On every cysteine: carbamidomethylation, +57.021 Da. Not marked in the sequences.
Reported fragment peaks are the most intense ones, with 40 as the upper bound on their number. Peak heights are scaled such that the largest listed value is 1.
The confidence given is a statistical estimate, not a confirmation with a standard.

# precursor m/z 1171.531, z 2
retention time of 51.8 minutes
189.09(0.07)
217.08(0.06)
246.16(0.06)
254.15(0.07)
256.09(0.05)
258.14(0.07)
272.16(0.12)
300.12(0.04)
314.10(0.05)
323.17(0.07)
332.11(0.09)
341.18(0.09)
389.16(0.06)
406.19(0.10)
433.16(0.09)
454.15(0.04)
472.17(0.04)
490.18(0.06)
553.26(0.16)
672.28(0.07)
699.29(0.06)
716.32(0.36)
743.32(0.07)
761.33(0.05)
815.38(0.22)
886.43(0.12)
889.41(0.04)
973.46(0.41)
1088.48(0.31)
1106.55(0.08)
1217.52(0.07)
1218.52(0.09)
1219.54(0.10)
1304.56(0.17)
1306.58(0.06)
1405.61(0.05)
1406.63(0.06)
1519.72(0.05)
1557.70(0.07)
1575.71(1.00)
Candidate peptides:
1) AYM[+15.9949]QLNSLTSEDSAVYFCAR, 0.99
Molecular formula: C100H152N26O35S2; Calculated monoisotopic mass: 2341.0355 Da; Intensity explained: 53%; Backbone bonds with an ion: 11 of 19
Annotated peaks: 189.09 internal TS, 217.08 internal SE, 246.16 y2, 258.14 internal SAV, 314.10 internal SED-H2O, 332.11 internal SED, 389.16 y3-NH3, 406.19 y3, 433.16 internal TSED, 553.26 y4, 699.29 y5-NH3, 716.32 y5, 815.38 y6, 886.43 y7, 973.46 y8, 1088.48 y9, 1217.52 y10, 1304.56 y11, 1405.61 y12

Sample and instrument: The protein sample was treated with trypsin for digestion. Recorded with HCD fragmentation (instrument: Q Exactive).